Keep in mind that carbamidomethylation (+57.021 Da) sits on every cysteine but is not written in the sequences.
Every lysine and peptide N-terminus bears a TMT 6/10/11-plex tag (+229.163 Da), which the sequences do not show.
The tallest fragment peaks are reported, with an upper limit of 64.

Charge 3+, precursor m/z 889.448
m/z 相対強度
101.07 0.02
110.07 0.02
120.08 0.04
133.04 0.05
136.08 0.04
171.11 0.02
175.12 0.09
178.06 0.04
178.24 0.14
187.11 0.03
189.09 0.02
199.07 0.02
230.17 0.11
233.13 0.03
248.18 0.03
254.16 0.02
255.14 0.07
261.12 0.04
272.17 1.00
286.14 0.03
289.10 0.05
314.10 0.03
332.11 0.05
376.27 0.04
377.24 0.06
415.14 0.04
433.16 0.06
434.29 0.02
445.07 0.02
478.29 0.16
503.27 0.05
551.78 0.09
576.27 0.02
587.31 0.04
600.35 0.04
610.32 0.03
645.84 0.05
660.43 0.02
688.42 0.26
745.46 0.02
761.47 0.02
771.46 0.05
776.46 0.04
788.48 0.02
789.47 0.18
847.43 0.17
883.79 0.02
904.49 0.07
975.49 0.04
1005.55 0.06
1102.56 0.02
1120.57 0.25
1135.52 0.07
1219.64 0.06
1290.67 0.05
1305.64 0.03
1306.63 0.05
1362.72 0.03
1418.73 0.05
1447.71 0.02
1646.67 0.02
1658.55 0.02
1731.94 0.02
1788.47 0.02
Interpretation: FTPLTN(+0.98)TDVAAGLCQPYLSDPR
Reliability: 99%
PTMs: deamidation on N6
Molecular formula: C115[13C]4H185N28[15N]O38S
Matched intensity: 79%
Cleavages seen: 17 of 21
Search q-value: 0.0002
From protein: D-amino-acid oxidase (DAO, A0ABI8ACL7)
Protein positions: 39-60
Taxon: Felis catus
Fragment ions: [(101.07, "Q immonium"), (120.08, "F immonium"), (133.04, "C(cam) immonium"), (136.08, "Y immonium"), (171.11, "internal VA"), (175.12, "y1+"), (230.17, "intact tag"), (233.13, "internal PY-CO"), (254.16, "y2-H2O+"), (255.14, "y2-NH3+"), (261.12, "internal PY"), (272.17, "y2+"), (286.14, "internal DVA"), (289.10, "internal CQ"), (314.10, "internal N(+0.98)TD-H2O"), (332.11, "internal N(+0.98)TD"), (377.24, "b1+"), (433.16, "internal TN(+0.98)TD"), (478.29, "b2+"), (576.27, "internal PYLSD"), (587.31, "y5+"), (660.43, "a4+"), (688.42, "b4+"), (761.47, "a5+"), (771.46, "b5-H2O+"), (789.47, "b5+"), (847.43, "y7+"), (904.49, "b6+"), (975.49, "y8+"), (1005.55, "b7+"), (1102.56, "b8-H2O+"), (1120.57, "b8+"), (1135.52, "y9+"), (1219.64, "b9+"), (1290.67, "b10+"), (1305.64, "y11+"), (1418.73, "b12+"), (1447.71, "y13+")]

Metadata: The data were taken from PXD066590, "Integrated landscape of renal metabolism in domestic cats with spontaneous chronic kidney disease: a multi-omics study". The sample under study is from Felis catus. Sample details: material: kidney cortex. The digest was prepared with trypsin. Instrument: Orbitrap Fusion Lumos.